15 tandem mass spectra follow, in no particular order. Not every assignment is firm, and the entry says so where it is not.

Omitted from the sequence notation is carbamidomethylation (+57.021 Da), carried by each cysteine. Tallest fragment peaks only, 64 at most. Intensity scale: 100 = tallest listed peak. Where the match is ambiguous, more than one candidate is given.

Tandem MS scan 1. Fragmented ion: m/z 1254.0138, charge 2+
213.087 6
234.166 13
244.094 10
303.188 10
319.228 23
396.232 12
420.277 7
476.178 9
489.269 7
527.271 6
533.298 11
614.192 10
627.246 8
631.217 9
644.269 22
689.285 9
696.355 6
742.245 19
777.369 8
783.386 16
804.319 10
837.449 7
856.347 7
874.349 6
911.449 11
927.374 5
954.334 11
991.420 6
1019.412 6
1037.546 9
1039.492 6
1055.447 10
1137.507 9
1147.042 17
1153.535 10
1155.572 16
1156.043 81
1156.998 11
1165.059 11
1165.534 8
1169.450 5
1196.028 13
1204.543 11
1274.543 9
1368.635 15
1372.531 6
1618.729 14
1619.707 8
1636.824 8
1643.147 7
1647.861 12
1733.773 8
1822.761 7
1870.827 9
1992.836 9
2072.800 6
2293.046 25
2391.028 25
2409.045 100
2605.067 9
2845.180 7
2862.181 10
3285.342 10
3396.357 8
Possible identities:
* R[+6.0201]AS[+79.9663]WAS[+79.9663]ENGETDAEGTQMTPAK[+4.0251]: uncertain
* R[+6.0201]AS[+79.9663]WASENGET[+79.9663]DAEGTQMTPAK[+4.0251]: outside chance
The site of the modification is ambiguous.
Marked peaks under the best match: b2 at 234.166 | b3-H3PO4 at 303.188 | y3 at 319.228 | y4 at 420.277 | b4-H3PO4 at 489.269 | y15++ at 777.369 | y8 at 837.449 | b7-H3PO4 at 856.347 | b7 at 954.334 | b12-H3PO4 at 1372.531

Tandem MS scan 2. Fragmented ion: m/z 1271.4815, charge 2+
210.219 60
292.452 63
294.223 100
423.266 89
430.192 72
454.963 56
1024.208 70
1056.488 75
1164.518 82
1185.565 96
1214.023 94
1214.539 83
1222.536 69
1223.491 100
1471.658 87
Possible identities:
* TAAGEYDS[+79.9663]VS[+79.9663]ESEDEEM[+15.9949]LEIR[+6.0201]: outside chance
* TAAGEYDSVS[+79.9663]ES[+79.9663]EDEEM[+15.9949]LEIR[+6.0201]: outside chance
* TAAGEYDS[+79.9663]VSES[+79.9663]EDEEM[+15.9949]LEIR[+6.0201]: outside chance
* TAAGEY[+79.9663]DSVS[+79.9663]ESEDEEM[+15.9949]LEIR[+6.0201]: outside chance
The site of the modification is ambiguous.
Marked peaks under the best match: y2 at 294.223 | y3 at 423.266 | b5 at 430.192 | y8 at 1056.488

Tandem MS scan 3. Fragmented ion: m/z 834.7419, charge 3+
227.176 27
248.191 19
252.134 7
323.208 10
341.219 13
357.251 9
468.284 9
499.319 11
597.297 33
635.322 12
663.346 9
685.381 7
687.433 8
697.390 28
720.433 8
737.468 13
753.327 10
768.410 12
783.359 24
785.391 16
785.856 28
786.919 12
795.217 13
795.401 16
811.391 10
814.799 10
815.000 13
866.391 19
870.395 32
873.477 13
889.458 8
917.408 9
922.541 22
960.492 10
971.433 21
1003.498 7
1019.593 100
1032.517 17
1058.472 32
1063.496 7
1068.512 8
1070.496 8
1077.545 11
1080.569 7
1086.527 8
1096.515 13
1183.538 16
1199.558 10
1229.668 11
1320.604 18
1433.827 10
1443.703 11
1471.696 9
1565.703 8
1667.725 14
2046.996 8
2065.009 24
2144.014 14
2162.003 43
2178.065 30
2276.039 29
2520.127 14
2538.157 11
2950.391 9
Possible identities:
* LLNPSR[+6.0201]PQSTESQSTSGEPAT[+79.9663]PK[+4.0251]: probable
Precursor error: -0.2 ppm
Explained intensity: 38%
Marked peaks: b2 at 227.176 | y2 at 248.191 | b3-H2O at 323.208 | b3 at 341.219 | y5-H3PO4 at 499.319 | y5 at 597.297 | y7-H3PO4 at 685.381 | b6 at 687.433 | y7 at 783.359 | y8 at 870.395 | y10-H3PO4 at 960.492 | y9 at 971.433 | y20-H3PO4++ at 1032.517 | y10 at 1058.472 | b11 at 1229.668 | y20-H2O at 2144.014 | y20 at 2162.003 | y21-H3PO4 at 2178.065 | y21 at 2276.039

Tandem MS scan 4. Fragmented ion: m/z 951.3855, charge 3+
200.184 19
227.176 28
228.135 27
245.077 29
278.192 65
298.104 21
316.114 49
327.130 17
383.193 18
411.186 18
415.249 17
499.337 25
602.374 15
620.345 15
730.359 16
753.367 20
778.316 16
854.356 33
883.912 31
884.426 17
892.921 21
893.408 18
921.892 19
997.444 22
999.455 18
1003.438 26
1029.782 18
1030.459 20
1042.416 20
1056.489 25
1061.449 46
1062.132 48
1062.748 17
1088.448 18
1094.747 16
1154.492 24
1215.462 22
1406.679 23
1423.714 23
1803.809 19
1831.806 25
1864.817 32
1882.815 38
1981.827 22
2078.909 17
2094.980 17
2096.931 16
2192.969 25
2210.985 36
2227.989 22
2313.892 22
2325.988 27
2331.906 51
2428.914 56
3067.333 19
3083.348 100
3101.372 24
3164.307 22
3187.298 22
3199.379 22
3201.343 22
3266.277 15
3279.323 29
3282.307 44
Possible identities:
* EDALDDNVSSSS[+79.9663]VHDS[+79.9663]PLASS[+79.9663]PVRK: outside chance
* EDALDDNVSSSS[+79.9663]VHDS[+79.9663]PLAS[+79.9663]SPVRK: outside chance
* EDALDDNVSSS[+79.9663]SVHDS[+79.9663]PLASS[+79.9663]PVRK: outside chance
* EDALDDNVSSSSVHDS[+79.9663]PLAS[+79.9663]S[+79.9663]PVRK: outside chance
The site of the modification is ambiguous.
Marked peaks under the best match: b2 at 245.077 | b3-H2O at 298.104 | b3 at 316.114 | b4-H2O at 411.186 | y4 at 499.337 | y6 at 753.367 | b8-H2O at 854.356 | y19-H2O++ at 1088.448 | y17-H3PO4 at 1882.815 | y20-H3PO4 at 2210.985 | y21-H3PO4 at 2325.988

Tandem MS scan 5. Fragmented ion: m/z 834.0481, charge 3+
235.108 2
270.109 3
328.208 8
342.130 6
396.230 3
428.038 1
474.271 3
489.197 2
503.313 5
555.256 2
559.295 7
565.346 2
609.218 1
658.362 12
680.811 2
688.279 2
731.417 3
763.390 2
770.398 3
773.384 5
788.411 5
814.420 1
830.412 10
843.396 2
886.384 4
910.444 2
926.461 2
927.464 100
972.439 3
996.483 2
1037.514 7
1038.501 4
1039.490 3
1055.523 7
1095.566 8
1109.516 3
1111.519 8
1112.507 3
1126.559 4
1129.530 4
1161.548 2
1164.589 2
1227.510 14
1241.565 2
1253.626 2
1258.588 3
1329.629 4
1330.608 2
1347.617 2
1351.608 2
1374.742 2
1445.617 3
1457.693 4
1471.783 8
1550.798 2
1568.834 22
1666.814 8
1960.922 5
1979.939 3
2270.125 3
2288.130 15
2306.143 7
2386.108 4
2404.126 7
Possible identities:
* K[+4.0251]EQISS[+79.9663]EPEDFAQPGDVYSQR[+6.0201]: uncertain
* K[+4.0251]EQIS[+79.9663]SEPEDFAQPGDVYSQR[+6.0201]: uncertain
The site of the modification is ambiguous.
Marked peaks under the best match: int(PGD) at 270.109 | int(PED) at 342.130 | y3 at 396.230 | int(PEDF) at 489.197 | b4 at 503.313 | y4 at 559.295 | y5 at 658.362 | y6 at 773.384 | b7-H3PO4 at 788.411 | y7 at 830.412 | b7 at 886.384 | y8-NH3 at 910.444 | y8 at 927.464 | y9-H2O at 1037.514 | y9-NH3 at 1038.501 | y9 at 1055.523 | b20-H3PO4++ at 1111.519 | y10 at 1126.559 | b10-H3PO4 at 1129.530 | b10 at 1227.510 | b12 at 1445.617

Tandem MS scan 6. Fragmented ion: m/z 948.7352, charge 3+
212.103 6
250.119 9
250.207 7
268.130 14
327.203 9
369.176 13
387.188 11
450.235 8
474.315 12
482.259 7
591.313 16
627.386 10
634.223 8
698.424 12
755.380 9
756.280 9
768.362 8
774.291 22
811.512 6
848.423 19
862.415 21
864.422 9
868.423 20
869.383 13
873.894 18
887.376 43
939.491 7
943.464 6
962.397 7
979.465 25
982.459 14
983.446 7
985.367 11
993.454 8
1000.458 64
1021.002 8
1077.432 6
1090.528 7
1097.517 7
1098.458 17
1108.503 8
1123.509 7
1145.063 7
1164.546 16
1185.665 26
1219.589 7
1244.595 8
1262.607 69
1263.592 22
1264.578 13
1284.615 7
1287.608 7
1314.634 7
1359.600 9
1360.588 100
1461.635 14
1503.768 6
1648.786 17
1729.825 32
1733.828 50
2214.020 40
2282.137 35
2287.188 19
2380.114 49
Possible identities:
* DSGSDTAS[+79.9663]AIIPSTTPSVDSDDES[+79.9663]VVK[+4.0251]: outside chance
* DSGSDTAS[+79.9663]AIIPSTTPSVDS[+79.9663]DDESVVK[+4.0251]: outside chance
* DSGS[+79.9663]DTASAIIPSTTPSVDSDDES[+79.9663]VVK[+4.0251]: outside chance
* DS[+79.9663]GSDTASAIIPSTTPSVDSDDES[+79.9663]VVK[+4.0251]: outside chance
The site of the modification is ambiguous.
Marked peaks under the best match: y2 at 250.207 | int(PSTT) at 387.188 | b7 at 634.223 | b9-H3PO4 at 774.291 | y8-H3PO4 at 864.422 | y16++ at 873.894 | b10-H3PO4 at 887.376 | y8 at 962.397 | y9-H3PO4 at 979.465 | b10 at 985.367 | b11-H3PO4 at 1000.458 | y9 at 1077.432 | b12-H3PO4 at 1097.517 | y12-H3PO4 at 1262.607 | y12 at 1360.588 | y13 at 1461.635 | y16-H3PO4 at 1648.786

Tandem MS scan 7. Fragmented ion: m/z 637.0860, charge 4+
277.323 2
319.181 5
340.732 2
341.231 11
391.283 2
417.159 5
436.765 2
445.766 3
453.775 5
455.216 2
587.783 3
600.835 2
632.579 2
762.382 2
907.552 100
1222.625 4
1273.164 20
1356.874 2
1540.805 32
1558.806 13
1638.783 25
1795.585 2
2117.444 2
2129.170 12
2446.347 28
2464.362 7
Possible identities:
* SR[+6.0201]S[+79.9663]PITTNHR[+6.0201]PSPDPEQR[+6.0201]PLR[+6.0201]: favoured
* S[+79.9663]R[+6.0201]SPITTNHR[+6.0201]PSPDPEQR[+6.0201]PLR[+6.0201]: outside chance
The site of the modification is ambiguous.
Marked peaks under the best match: b3-H3PO4 at 319.181 | y5++ at 341.231 | b3 at 417.159 | y7-NH3++ at 445.766 | precursor-H2O++++ at 632.579 | b13++ at 762.382 | y7 at 907.552 | precursor++ at 1273.164 | b14-H3PO4 at 1540.805 | b14 at 1638.783 | y18 at 2129.170

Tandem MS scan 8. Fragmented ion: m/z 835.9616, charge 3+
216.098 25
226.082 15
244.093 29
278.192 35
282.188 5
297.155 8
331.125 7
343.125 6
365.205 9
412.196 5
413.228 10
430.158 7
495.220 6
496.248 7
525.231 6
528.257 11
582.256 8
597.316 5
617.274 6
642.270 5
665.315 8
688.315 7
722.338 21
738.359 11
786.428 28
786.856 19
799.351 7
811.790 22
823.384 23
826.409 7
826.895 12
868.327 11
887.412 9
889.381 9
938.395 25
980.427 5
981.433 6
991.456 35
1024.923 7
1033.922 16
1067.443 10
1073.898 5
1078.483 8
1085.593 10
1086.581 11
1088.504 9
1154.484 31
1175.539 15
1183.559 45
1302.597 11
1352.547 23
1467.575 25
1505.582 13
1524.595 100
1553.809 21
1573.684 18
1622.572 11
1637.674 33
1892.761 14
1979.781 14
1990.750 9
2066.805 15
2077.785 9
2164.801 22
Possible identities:
* NESSDS[+79.9663]ALGDS[+79.9663]ESEDTGHDMTR[+6.0201]: uncertain
* NESS[+79.9663]DSALGDS[+79.9663]ESEDTGHDMTR[+6.0201]: uncertain
The site of the modification is ambiguous.
Marked peaks under the best match: a2 at 216.098 | b2-H2O at 226.082 | b2 at 244.093 | y2 at 282.188 | b3 at 331.125 | y7++ at 412.196 | y3 at 413.228 | y9-H2O++ at 525.231 | y4 at 528.257 | y11++ at 642.270 | y5 at 665.315 | y6 at 722.338 | y14++ at 811.790 | y7 at 823.384 | y15++ at 868.327 | y9 at 1067.443 | y10 at 1154.484 | y12-H3PO4 at 1352.547 | y13-H3PO4 at 1467.575 | y14-H3PO4 at 1524.595 | y14 at 1622.572 | y15-H3PO4 at 1637.674 | y18-H3PO4 at 1990.750 | y19-H3PO4 at 2077.785 | y20-H3PO4 at 2164.801

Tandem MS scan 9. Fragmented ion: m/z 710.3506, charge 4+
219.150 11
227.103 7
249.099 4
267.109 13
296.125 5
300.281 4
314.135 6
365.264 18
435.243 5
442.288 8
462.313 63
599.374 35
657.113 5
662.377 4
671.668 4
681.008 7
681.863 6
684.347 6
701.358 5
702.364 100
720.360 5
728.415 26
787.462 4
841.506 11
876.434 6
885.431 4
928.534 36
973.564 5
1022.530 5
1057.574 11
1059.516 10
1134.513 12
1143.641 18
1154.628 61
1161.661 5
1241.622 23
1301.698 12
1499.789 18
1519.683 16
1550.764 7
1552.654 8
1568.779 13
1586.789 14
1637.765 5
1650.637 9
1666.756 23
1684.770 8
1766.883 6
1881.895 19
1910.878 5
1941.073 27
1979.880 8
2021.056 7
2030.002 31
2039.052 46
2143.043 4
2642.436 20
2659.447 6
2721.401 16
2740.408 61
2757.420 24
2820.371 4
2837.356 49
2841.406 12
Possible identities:
* R[+6.0201]GSQPST[+79.9663]PR[+6.0201]LS[+79.9663]PTFPESIEHPLAR[+6.0201]: favoured
* R[+6.0201]GSQPS[+79.9663]TPR[+6.0201]LS[+79.9663]PTFPESIEHPLAR[+6.0201]: outside chance
The site of the modification is ambiguous.
Marked peaks under the best match: int(PE) at 227.103 | int(EH-H2O) at 249.099 | int(EH) at 267.109 | int(PES-H2O) at 296.125 | int(PES) at 314.135 | y3 at 365.264 | b4 at 435.243 | y4 at 462.313 | y5 at 599.374 | b7-H3PO4 at 702.364 | b13-H3PO4++ at 720.360 | y6 at 728.415 | y7 at 841.506 | y8 at 928.534 | y9 at 1057.574 | b9 at 1059.516 | y10 at 1154.628 | b11-H3PO4 at 1241.622 | y11 at 1301.698 | y13 at 1499.789 | b13-H2O at 1519.683 | b14-H3PO4 at 1586.789 | b14-H2O at 1666.756 | b14 at 1684.770 | b16 at 1910.878 | y17-H3PO4 at 1941.073 | b17-H2O at 1979.880 | y17-H2O at 2021.056 | y17 at 2039.052

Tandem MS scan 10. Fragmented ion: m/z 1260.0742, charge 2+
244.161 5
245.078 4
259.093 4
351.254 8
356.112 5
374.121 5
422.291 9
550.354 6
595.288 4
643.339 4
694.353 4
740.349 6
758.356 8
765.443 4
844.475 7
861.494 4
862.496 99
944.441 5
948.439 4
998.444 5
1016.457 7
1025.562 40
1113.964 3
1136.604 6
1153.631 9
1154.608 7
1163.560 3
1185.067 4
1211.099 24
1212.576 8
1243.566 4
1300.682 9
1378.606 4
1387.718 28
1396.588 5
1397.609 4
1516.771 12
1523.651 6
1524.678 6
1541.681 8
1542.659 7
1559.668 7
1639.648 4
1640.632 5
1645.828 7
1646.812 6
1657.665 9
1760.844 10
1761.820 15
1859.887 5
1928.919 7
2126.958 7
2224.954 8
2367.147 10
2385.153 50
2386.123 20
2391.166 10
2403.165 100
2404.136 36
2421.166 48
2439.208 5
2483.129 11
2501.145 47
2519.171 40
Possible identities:
* EK[+4.0251]GSSS[+79.9663]VDEESFQYPSQQATVK[+4.0251]: outside chance
* EK[+4.0251]GS[+79.9663]SSVDEESFQYPSQQATVK[+4.0251]: outside chance
* EK[+4.0251]GSS[+79.9663]SVDEESFQYPSQQATVK[+4.0251]: outside chance
The site of the modification is ambiguous.
Marked peaks under the best match: b2-H2O at 244.161 | y3 at 351.254 | int(DEE-H2O) at 356.112 | int(DEE) at 374.121 | y4 at 422.291 | y5 at 550.354 | y12++ at 694.353 | y7 at 765.443 | y8-H2O at 844.475 | y8 at 862.496 | y9 at 1025.562 | y10-NH3 at 1136.604 | y10 at 1153.631 | precursor-H3PO4++ at 1211.099 | y11 at 1300.682 | y12 at 1387.718 | y13 at 1516.771 | b14-H3PO4 at 1559.668 | b14-H2O at 1639.648 | b14-NH3 at 1640.632 | y14 at 1645.828 | b14 at 1657.665 | y15 at 1760.844 | y16 at 1859.887 | y17-H3PO4 at 1928.919

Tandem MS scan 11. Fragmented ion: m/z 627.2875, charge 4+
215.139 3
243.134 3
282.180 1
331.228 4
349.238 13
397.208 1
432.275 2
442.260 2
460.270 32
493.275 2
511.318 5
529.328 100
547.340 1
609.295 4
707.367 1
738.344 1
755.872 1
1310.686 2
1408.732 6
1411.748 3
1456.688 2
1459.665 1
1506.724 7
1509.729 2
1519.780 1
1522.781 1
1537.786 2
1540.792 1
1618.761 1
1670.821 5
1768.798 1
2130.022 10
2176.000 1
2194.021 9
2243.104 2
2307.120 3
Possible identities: not identified

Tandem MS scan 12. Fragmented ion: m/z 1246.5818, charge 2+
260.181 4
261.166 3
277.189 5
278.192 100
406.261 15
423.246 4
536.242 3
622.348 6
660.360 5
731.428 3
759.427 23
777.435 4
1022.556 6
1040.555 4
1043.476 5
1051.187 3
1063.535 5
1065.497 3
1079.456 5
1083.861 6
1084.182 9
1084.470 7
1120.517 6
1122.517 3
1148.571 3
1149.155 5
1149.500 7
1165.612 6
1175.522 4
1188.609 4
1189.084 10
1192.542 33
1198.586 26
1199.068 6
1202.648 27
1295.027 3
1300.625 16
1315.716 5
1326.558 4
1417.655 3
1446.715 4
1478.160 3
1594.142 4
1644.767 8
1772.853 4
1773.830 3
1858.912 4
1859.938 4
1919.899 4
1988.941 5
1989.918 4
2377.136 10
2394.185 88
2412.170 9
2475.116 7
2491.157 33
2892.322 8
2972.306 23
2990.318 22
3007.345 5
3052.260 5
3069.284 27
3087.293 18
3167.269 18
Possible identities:
* K[+4.0251]ENCPACSQLPQNIQFS[+79.9663]PSAK[+4.0251]: secure
Precursor error: +0.6 ppm
Explained intensity: 19%
Marked peaks: y4 at 406.261 | b4 at 536.242 | y6-H3PO4 at 622.348 | b9 at 1079.456 | b20-H3PO4++ at 1122.517 | b10-NH3 at 1175.522 | b10 at 1192.542 | y11-H3PO4 at 1202.648 | y11 at 1300.625 | y12-H3PO4 at 1315.716 | b12 at 1417.655 | b14 at 1644.767 | b15 at 1772.853 | b16 at 1919.899 | b17-H3PO4 at 1988.941

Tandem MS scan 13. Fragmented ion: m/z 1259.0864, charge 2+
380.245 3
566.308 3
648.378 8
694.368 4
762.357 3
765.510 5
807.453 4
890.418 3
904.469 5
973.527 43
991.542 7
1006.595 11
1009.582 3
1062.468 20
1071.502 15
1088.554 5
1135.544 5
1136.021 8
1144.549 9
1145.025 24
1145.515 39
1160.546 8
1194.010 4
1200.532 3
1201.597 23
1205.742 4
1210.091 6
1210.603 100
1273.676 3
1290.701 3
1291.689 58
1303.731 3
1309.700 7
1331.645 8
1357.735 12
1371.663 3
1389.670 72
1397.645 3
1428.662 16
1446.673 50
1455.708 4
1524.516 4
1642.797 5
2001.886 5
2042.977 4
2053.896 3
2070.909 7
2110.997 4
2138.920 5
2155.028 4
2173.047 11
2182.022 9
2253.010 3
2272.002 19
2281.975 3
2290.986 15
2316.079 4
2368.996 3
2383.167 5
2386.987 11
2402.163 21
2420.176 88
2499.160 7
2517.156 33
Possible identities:
* K[+4.0251]DEGEGAAGAGDHK[+4.0251]DPS[+79.9663]LGAGEAASK[+4.0251]: probable
Precursor error: +0.5 ppm
Explained intensity: 28%
Marked peaks: y4 at 380.245 | y6 at 566.308 | y8 at 694.368 | b8 at 762.357 | y9 at 807.453 | b10 at 890.418 | y11-H3PO4 at 973.527 | b12 at 1062.468 | y11 at 1071.502 | y12-H3PO4 at 1088.554 | precursor-H3PO4++ at 1210.091 | b14 at 1331.645 | y14-H3PO4 at 1357.735 | b15-H2O at 1428.662 | b15 at 1446.673 | y14 at 1455.708 | b23-H3PO4 at 2110.997 | b24-H3PO4 at 2182.022 | y24-NH3 at 2253.010 | precursor at 2517.156

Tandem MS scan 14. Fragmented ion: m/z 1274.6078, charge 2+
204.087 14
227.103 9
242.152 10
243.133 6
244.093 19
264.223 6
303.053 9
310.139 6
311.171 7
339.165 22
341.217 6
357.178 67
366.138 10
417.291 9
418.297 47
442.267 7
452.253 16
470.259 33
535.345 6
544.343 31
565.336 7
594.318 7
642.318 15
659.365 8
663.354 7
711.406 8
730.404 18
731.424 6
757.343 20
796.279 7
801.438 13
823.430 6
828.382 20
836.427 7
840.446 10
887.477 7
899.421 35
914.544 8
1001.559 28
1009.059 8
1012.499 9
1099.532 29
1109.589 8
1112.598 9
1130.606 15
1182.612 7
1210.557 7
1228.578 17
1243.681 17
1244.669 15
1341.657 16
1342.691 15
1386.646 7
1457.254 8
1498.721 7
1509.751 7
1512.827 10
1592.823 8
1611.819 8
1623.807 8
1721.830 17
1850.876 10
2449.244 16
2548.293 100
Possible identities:
* ENLILQETS[+79.9663]VIESLAADGS[+79.9663]PGLK[+4.0251]: probable
* ENLILQET[+79.9663]SVIESLAADGS[+79.9663]PGLK[+4.0251]: outside chance
The site of the modification is ambiguous.
Precursor error: -1.9 ppm
Explained intensity: 61%
Marked peaks under the best match: int(LQ) at 242.152 | int(IE) at 243.133 | b2 at 244.093 | y2 at 264.223 | b3-H2O at 339.165 | int(NLI) at 341.217 | b3 at 357.178 | y4 at 418.297 | a4 at 442.267 | b4-H2O at 452.253 | b4 at 470.259 | y6-H3PO4 at 544.343 | b5-H2O at 565.336 | y6 at 642.318 | y7-H3PO4 at 659.365 | b6 at 711.406 | y8-H3PO4 at 730.404 | y7 at 757.343 | y9-H3PO4 at 801.438 | b7-NH3 at 823.430 | y8 at 828.382 | b7 at 840.446 | y9 at 899.421 | y11-H3PO4 at 1001.559 | y10 at 1012.499 | y11 at 1099.532 | b10-H3PO4 at 1109.589 | y12-H3PO4 at 1130.606 | y12-H2O at 1210.557 | y12 at 1228.578 | y13-H3PO4 at 1243.681 | y13 at 1341.657 | y15-H3PO4 at 1509.751

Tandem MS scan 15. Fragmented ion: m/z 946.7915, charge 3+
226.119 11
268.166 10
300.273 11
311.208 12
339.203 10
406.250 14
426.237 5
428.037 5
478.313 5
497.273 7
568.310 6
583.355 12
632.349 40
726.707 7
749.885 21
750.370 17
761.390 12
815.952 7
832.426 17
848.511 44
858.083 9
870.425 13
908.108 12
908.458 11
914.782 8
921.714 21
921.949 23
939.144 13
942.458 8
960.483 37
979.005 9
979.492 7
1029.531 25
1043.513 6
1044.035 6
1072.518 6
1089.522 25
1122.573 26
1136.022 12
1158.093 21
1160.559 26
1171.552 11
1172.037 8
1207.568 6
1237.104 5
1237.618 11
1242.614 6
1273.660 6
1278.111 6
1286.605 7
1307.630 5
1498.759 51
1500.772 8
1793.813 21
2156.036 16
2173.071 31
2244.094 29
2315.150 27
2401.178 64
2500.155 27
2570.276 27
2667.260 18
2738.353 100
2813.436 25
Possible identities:
* LGPASAADTGS[+79.9663]EAK[+4.0251]PGALAEGAAEPEPQR[+6.0201]: probable
Precursor error: +1.7 ppm
Explained intensity: 54%
Marked peaks: int(PQ) at 226.119 | b3 at 268.166 | a4 at 311.208 | b4 at 339.203 | y3 at 406.250 | b5 at 426.237 | b6 at 497.273 | b7 at 568.310 | y5 at 632.349 | y15++ at 749.885 | y6 at 761.390 | y16++ at 815.952 | y7 at 832.426 | y9 at 960.483 | y20-H3PO4++ at 979.005 | y21-H3PO4++ at 1029.531 | y10-NH3 at 1072.518 | y10 at 1089.522 | y23-H3PO4++ at 1122.573 | y22++ at 1136.022 | y24-H3PO4++ at 1158.093 | y11 at 1160.559 | y23++ at 1171.552 | y26-H3PO4++ at 1237.104 | b14-H3PO4 at 1242.614 | y12 at 1273.660 | y15 at 1498.759 | y21 at 2156.036 | y22-H3PO4 at 2173.071 | y23-H3PO4 at 2244.094 | y24-H3PO4 at 2315.150 | y25 at 2500.155 | y27-H3PO4 at 2570.276

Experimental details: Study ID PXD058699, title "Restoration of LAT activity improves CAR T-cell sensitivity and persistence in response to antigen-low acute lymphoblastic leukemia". The biological source of the sample is Homo sapiens. Digested with trypsin. Acquired on Q Exactive HF-X. The peak lists were processed by MaxQuant, which moves fragments of known charge to their 1+ m/z.